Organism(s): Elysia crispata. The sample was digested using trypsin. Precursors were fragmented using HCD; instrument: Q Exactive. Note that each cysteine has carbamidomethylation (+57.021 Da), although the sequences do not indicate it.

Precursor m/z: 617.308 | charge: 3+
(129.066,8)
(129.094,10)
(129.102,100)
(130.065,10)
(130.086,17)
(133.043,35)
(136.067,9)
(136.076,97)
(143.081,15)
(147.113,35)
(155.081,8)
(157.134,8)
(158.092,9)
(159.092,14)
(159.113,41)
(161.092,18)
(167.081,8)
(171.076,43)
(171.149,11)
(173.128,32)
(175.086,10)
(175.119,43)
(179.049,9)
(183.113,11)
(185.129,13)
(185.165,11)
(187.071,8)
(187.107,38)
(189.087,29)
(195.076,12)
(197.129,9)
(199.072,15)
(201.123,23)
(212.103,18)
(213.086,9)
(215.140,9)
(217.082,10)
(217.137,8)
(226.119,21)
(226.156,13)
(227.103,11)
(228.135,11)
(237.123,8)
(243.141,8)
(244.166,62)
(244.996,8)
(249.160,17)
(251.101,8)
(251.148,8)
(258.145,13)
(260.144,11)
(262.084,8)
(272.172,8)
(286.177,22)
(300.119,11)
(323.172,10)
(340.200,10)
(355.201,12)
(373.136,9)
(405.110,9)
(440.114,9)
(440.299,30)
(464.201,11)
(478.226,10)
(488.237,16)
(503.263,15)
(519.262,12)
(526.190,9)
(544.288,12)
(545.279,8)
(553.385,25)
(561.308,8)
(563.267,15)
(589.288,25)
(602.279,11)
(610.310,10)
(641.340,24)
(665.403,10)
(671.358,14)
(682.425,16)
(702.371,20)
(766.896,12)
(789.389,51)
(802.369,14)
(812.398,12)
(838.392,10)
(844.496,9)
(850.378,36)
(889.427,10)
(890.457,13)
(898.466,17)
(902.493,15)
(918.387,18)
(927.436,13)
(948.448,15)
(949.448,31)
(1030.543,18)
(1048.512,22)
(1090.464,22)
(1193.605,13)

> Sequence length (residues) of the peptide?
16 residues long.

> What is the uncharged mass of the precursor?
First m/z − 1.00728, then × 3: 1848.902 Da.

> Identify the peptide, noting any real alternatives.
TSEPNKYQISITDEPK
ID confidence: strong, 90%

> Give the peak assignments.
129.102 [y1-H2O] | 130.086 [y1-NH3] | 136.076 [immonium Y] | 147.113 [y1] | 161.092 [a2] | 171.076 [b2-H2O] | 187.107 [y3++] | 189.087 [b2] | 226.156 [y2-H2O] | 244.166 [y2] | 300.119 [b3-H2O] | 340.200 [internal PNK] | 355.201 [y3-H2O] | 488.237 [y4] | 503.263 [internal PNKY] | 589.288 [y5] | 702.371 [y6] | 766.896 [y13++] | 789.389 [y7] | 802.369 [b7-H2O] | 902.493 [y8] | 948.448 [b8] | 1030.543 [y9] | 1193.605 [y10]

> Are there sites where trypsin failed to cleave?
1, namely after K6.

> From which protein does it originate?
Translocon-associated protein subunit delta (RRG08_029150, A0AAE0Y7D5), residues 79 to 94.

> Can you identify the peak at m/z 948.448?
Ion: b8. m/z: 948.448. Corresponds to the first 8 residues (TSEPNKYQ), charge 1+.

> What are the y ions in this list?
y1, y2, y3, y4, y5, y6, y7, y8, y9, y10 and y13.